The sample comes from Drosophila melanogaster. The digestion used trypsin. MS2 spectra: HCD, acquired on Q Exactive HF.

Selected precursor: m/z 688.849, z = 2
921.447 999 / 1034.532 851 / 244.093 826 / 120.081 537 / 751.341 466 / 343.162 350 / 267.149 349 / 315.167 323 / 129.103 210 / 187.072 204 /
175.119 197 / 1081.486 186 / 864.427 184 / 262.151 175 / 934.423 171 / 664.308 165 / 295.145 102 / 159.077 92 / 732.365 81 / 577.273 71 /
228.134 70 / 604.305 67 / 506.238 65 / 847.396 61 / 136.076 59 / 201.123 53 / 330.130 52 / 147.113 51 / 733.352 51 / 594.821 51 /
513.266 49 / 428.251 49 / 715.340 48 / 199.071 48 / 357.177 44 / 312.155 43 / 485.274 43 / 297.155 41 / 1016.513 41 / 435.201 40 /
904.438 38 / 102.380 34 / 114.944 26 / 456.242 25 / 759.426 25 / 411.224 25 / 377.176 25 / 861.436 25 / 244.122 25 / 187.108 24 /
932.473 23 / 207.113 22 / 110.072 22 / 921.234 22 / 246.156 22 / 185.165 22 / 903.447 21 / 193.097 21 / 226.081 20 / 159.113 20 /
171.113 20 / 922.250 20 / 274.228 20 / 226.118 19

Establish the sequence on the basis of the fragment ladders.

Precursor m/z 688.849, charge 2+, neutral mass 1375.683 Da.

The y ions, taken from the C-terminus, build up from water plus a proton (19.018):
y1 175.119: +156.101 = R
y3 435.201: +260.082 = a gap consistent with E + M
y4 506.238: +71.037 = A
y5 577.273: +71.035 = A
y6 664.308: +87.035 = S
y7 751.341: +87.033 = S
y8 864.427: +113.086 = L/I
y9 921.447: +57.020 = G
y10 1034.532: +113.085 = L/I
Final y -> MH+: 342.16 = residues left unassigned

b ions read from the N-terminal end; the starting point is a proton (1.007):
b ion 187.072: +186.065 = a gap consistent with W, or A + D, or E + G
b ion 244.093: +57.021 = G
b ion 343.162: +99.069 = V
b ion 456.242: +113.080 = L/I
b ion 513.266: +57.024 = G

These singly charged ions give only part of the sequence: <186.065>GVLGLSSAA<260.082>R. Read L as L or I.

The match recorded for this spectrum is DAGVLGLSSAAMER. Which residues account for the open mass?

DA accounts for the 186.065 gap (calc. 186.064).
ME accounts for the 260.082 gap (calc. 260.083).
Its calculated mass is 1375.677 Da, and the precursor gives 1375.683.

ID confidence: secure, 99%
Identified fragments: y1 +R = 175.119, y3 +ME = 435.201, y4 +A = 506.238, y5 +A = 577.273, y6 +S = 664.308, y7 +S = 751.341, y8 +L = 864.427, y9 +G = 921.447, y10 +L = 1034.532, b2 +DA = 187.072, b3 +G = 244.093, b4 +V = 343.162, b5 +L = 456.242, b6 +G = 513.266, y8-NH3 = 847.396, y10-H2O = 1016.513, b3-H2O = 226.081, a2 = 159.077, a4 = 315.167, a5 = 428.251, a6 = 485.274, internal-LG = 171.113, internal-LS = 201.123, internal-AGV = 228.134